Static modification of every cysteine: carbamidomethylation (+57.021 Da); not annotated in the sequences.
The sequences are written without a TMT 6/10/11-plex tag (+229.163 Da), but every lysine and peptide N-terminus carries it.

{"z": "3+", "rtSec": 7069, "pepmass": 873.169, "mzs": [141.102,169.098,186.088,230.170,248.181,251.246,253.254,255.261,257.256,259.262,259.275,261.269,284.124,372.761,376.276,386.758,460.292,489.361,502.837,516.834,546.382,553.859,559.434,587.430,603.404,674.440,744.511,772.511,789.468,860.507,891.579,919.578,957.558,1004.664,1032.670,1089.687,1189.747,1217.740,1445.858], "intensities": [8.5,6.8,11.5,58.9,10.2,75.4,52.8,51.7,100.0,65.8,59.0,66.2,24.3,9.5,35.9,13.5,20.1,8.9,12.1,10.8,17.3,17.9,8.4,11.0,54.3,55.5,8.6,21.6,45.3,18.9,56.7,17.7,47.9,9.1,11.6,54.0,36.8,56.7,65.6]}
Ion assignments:
* 141.102 = internal PA-28
* 169.098 = internal PA
* 186.088 = internal GQ
* 230.170 = whole tag
* 284.124 = internal PAD
* 376.276 = y1
* 386.758 = b3^2+
* 460.292 = b4^2+
* 489.361 = y2
* 516.834 = b5^2+
* 546.382 = y3
* 559.434 = a1
* 587.430 = b1
* 603.404 = y4
* 674.440 = y5
* 744.511 = a3
* 772.511 = b3
* 789.468 = y6
* 860.507 = y7
* 891.579 = a4
* 919.578 = b4
* 957.558 = y8
* 1004.664 = a5
* 1032.670 = b5
* 1089.687 = b6
* 1189.747 = a7
* 1217.740 = b7
* 1445.858 = b9
Putative peptide: KGQFIGQIDAGSPADAGGLK [99%]
Formula: C108[13C]12H196N27[15N]3O34
Theoretical neutral mass: 2616.4844 Da
Intensity explained: 60%
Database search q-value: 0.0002
Taxon: Mytilus galloprovincialis
Measured neutral mass: 2616.485 Da

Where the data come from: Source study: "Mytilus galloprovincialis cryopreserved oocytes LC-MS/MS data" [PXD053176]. Sample from Mytilus galloprovincialis. Conditions of this sample: material: oocytes; multiplexed conditions: seawater control, DMSO 1.5 M, ethylene glycol 1.5 M, each cryoprotectant with flash freezing or monitored slow freezing; fraction: 6. Protein digestion was performed with trypsin. The data come from LTQ Orbitrap Elite.